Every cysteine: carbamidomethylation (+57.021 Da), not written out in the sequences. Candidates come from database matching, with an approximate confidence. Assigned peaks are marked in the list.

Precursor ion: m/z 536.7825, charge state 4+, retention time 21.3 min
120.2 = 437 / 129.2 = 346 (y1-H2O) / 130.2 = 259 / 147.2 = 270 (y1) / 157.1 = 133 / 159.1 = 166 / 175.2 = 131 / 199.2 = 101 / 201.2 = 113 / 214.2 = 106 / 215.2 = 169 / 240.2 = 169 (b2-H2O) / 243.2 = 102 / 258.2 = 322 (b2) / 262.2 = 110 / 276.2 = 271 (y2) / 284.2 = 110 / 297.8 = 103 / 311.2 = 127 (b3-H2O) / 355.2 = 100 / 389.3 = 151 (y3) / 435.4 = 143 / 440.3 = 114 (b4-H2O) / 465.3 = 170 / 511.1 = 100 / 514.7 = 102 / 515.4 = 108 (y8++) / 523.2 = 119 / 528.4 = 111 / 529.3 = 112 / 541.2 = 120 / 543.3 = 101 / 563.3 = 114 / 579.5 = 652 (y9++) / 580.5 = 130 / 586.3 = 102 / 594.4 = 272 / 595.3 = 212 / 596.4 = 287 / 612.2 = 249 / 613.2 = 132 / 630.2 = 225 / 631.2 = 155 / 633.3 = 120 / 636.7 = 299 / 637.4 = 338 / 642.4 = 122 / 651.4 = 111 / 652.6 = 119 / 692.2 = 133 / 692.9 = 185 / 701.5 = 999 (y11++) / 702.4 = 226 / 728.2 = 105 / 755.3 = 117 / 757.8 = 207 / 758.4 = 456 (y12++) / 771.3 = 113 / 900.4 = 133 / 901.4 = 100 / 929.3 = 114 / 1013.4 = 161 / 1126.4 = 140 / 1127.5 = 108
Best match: EKAETALEDQRLEEIIEK
Conf.: very high
Alternatives: n/a
PTMs: none
Elemental formula: C91H154N24O35
Theoretical neutral mass: 2143.1008 Da
Mass error: +0.0 ppm
Matched intensity: 33%
Cleavages seen: 8 of 17
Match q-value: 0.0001
Species: Drosophila melanogaster

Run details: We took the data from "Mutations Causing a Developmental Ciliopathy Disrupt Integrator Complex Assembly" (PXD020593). Species in the dataset: Drosophila melanogaster and Homo sapiens. The sample: strain: S2. Peptides were generated by digestion with trypsin. Source instrument: Orbitrap Fusion. Fragment tolerance: 0.5 m/z.